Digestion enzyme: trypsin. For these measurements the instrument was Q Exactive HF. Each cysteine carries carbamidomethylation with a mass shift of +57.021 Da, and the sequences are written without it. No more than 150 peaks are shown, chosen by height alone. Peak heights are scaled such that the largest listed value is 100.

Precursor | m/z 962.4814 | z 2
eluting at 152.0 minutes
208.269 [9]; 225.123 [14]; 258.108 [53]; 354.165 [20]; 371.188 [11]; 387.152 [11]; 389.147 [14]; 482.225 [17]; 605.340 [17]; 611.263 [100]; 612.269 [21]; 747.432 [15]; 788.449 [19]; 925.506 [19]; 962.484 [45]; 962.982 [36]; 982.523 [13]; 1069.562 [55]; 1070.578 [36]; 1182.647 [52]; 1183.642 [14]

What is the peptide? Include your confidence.
[Gln->pyro-Glu]-QLEQEMLSGHIEGQTLK
Match probability: 98%

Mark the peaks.
611.26: b5
1069.56: y10
258.11: internal-EQ
1182.65: y11
612.27: b5 M+1
354.17: b3
788.45: y7
925.51: y8
482.23: b4
1183.64: y11 M+1
389.15: internal-QEM
225.12: b2
982.52: y9
387.15: internal-EQE

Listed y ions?
y7, y8, y9, y10 and y11.

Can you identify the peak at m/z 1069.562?
At m/z 1069.562 the ion is y10, which denotes the last 10 residues (SGHIEGQTLK), charge 1+.